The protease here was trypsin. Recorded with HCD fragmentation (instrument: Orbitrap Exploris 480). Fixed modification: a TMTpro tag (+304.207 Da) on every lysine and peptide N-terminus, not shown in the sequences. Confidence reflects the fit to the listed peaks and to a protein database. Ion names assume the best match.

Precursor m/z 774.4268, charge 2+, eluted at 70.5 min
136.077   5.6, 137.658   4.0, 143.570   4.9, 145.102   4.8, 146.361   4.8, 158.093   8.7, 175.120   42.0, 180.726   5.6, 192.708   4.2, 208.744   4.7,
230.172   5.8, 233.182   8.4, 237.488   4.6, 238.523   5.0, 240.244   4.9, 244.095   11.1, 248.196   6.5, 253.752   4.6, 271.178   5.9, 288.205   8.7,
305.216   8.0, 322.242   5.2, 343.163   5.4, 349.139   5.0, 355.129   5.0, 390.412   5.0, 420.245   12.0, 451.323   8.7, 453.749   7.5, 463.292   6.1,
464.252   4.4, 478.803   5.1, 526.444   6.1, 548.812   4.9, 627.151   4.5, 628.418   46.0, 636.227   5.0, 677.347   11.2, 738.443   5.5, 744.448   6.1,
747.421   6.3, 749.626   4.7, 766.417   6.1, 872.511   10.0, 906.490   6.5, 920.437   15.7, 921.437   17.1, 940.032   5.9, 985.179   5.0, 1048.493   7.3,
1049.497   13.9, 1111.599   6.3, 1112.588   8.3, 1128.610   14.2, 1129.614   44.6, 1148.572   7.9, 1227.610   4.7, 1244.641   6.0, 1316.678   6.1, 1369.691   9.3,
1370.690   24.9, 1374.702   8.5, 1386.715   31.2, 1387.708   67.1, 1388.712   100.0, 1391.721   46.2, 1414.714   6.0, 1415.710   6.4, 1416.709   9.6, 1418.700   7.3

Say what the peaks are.
175.120 = y1 +R; 288.205 = y2 +L; 628.418 = y5 +QVL; 1128.610 = y9; 420.245 = b1 +D; 677.347 = b3 +QE; 920.437 = b5 +QD; 1048.493 = b6 +Q; 158.093 = y1-17; 271.178 = y2-17; 343.163 = internal DQV; 305.216 = cleaved tag; 921.437 = b5 M+1

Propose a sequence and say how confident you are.
DQEQDQVLLR, very high, 99%